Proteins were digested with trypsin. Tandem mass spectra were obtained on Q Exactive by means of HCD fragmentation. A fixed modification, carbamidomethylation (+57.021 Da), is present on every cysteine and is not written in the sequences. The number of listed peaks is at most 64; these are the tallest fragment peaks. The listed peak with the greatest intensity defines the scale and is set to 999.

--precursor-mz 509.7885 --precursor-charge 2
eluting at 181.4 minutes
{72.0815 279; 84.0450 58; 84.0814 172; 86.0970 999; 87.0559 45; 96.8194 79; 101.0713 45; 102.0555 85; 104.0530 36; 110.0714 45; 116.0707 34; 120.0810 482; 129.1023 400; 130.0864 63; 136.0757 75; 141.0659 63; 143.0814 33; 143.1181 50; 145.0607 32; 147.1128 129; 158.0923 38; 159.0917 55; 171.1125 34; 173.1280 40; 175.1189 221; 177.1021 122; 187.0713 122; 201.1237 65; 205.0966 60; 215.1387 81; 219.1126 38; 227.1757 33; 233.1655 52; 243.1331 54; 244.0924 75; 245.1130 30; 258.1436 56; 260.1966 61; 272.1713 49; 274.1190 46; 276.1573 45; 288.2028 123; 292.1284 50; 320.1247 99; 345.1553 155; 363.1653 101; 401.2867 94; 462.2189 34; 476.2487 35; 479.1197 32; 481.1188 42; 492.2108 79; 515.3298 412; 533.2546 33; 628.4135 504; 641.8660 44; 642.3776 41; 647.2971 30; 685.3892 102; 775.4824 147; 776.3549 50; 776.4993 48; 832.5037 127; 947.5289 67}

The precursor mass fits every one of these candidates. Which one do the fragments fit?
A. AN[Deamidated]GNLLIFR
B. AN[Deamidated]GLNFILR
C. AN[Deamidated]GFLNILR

C, AN[Deamidated]GFLNILR.

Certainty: 99%
Fragment assignments:
m/z 86.0970: Imm-L/I
m/z 87.0559: Imm-N
m/z 120.0810: Imm-F
m/z 158.0923: y1-NH3
m/z 175.1189: y1
m/z 177.1021: GF-CO internal
m/z 187.0713: b2
m/z 205.0966: GF internal
m/z 227.1757: IL internal
m/z 244.0924: b3
m/z 288.2028: y2
m/z 320.1247: N[Deamidated]GF internal
m/z 401.2867: y3
m/z 515.3298: y4
m/z 628.4135: y5
m/z 775.4824: y6
m/z 832.5037: y7
m/z 947.5289: y8